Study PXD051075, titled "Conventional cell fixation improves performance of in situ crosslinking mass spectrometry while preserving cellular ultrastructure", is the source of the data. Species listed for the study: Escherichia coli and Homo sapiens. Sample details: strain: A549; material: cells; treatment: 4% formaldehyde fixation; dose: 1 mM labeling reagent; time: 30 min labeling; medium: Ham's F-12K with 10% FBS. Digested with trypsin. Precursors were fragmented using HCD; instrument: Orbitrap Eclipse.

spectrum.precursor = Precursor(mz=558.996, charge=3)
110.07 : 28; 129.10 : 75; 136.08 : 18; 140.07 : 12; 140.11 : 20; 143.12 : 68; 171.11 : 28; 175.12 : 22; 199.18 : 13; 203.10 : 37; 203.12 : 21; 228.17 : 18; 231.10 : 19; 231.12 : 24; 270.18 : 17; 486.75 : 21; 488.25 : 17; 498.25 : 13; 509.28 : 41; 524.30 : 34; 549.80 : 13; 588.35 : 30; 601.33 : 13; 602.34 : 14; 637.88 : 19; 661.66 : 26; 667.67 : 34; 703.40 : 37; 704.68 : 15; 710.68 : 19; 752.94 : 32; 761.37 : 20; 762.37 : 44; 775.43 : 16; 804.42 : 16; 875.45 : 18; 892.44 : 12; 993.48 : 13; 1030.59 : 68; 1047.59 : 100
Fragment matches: 110.07 [H immonium], 129.10 [y(1)-H2O], 143.12 [a(2)], 171.11 [b(2)], 203.12 [internal VM-CO], 228.17 [internal VK], 231.12 [internal VM], 270.18 [b(3)], 509.28 [y(4)], 524.30 [y(9)^2], 588.35 [y(10)^2], 637.88 [y(11)^2], 703.40 [y(12)^2], 752.94 [y(13)^2], 1047.59 [y(9)]
Peptide call: GLVMVKPGSIK(prop)PHQK (0.35)
Precursor neutral mass: 1673.966 Da